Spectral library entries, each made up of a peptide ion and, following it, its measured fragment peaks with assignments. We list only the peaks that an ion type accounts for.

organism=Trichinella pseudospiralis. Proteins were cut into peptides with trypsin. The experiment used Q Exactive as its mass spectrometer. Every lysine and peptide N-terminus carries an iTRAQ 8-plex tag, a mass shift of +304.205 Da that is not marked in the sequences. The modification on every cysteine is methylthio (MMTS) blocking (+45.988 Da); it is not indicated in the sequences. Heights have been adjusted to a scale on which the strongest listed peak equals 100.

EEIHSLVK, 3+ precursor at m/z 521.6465
- 110.071|100 = immonium H
- 173.128|8 = internal SL-CO
- 183.111|2 = internal SL-H2O
- 201.123|3 = internal SL
- 225.097|7 = internal HS
- 305.207|7 = cleaved tag
- 407.221|17 = b4++
- 434.247|13 = b1
- 441.730|17 = b5-H2O++
- 450.738|14 = b5++
- 451.312|28 = y1
- 515.639|3 = precursor-H2O+++
- 535.296|11 = a2
- 550.379|14 = y2
- 563.291|51 = b2
- 648.378|9 = a3
- 663.467|5 = y3
- 676.377|31 = b3
- 750.492|6 = y4
Certainty: firm

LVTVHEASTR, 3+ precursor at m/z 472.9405
- 102.055|6 = immonium E
- 110.071|100 = immonium H
- 112.087|2 = immonium R-NH3
- 158.092|5 = y1-NH3
- 175.118|14 = y1
- 189.087|2 = internal ST
- 239.113|6 = internal HE-CO
- 249.098|2 = internal HE-H2O
- 259.139|5 = y2-NH3
- 267.108|12 = internal HE
- 276.165|2 = y2
- 346.172|2 = y3-NH3
- 350.671|17 = y6++
- 363.197|5 = y3
- 366.177|2 = internal VHE
- 390.297|5 = a1
- 418.290|51 = b1
- 427.771|2 = b5++
- 434.235|28 = y4
- 489.367|2 = a2
- 517.360|20 = b2
- 545.264|5 = y5-H2O
- 563.277|33 = y5
- 600.394|18 = b3-H2O
- 618.411|16 = b3
- 683.313|4 = y6-NH3
- 700.336|24 = y6
- 799.404|5 = y7
- 900.451|3 = y8
Certainty: firm

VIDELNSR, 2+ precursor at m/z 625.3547
- 102.055|12 = immonium E
- 112.087|12 = immonium R-NH3
- 158.092|15 = y1-NH3
- 175.119|44 = y1
- 262.152|6 = y2
- 358.159|16 = internal IDE
- 376.194|6 = y3
- 376.282|17 = a1
- 404.277|100 = b1
- 489.275|25 = y4
- 517.363|23 = b2
- 600.310|12 = y5-H2O
- 618.318|64 = y5
- 632.387|19 = b3
- 733.341|19 = y6
- 761.429|16 = b4
- 846.427|57 = y7
Certainty: firm

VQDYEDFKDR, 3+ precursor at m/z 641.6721
- 101.071|13 = immonium Q
- 102.055|14 = immonium E
- 112.087|7 = immonium R-NH3
- 136.075|100 = immonium Y
- 158.091|7 = y1-NH3
- 175.118|75 = y1
- 376.282|7 = a1
- 404.276|60 = b1
- 435.256|48 = y4++
- 492.771|15 = y5++
- 532.332|14 = b2
- 557.293|5 = y6++
- 638.825|35 = y7++
- 647.363|49 = b3
- 751.854|7 = y9-NH3++
- 984.535|8 = y5
- 1054.484|14 = b6
Certainty: firm